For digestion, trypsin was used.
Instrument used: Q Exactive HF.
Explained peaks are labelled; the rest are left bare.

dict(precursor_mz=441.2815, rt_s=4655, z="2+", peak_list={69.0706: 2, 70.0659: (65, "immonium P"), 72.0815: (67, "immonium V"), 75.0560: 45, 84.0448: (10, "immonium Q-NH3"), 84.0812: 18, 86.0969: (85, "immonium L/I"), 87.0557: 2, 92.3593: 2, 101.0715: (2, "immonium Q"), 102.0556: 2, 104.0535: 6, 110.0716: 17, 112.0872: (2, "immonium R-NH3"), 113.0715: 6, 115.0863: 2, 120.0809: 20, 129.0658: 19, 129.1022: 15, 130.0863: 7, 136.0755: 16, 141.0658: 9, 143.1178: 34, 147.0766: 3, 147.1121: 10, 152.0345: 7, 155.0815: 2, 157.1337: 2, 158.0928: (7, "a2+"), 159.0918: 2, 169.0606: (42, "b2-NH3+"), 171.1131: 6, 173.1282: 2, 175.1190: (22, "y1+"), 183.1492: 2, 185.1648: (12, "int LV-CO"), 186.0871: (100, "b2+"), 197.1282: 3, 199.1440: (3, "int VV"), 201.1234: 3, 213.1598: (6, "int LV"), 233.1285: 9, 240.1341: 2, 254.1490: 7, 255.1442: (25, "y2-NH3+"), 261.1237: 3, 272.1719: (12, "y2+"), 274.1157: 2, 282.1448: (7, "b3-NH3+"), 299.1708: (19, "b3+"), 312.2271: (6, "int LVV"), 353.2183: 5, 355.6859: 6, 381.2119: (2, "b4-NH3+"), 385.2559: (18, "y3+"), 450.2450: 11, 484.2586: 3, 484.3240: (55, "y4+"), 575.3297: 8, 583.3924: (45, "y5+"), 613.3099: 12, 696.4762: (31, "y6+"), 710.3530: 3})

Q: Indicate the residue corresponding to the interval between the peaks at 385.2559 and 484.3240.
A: Between the peaks lies a gap of 99.0681, matching valine (V), for which the residue mass is 99.0684.

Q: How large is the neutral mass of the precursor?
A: 880.548 Da, the result of (m/z minus 1.00728) times 2.

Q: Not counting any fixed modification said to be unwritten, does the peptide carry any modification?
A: None to report.

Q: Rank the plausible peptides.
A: GQLVVLPR
Estimated confidence: 99%

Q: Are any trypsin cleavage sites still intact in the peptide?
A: No, none.

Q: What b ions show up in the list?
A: b2 and b3.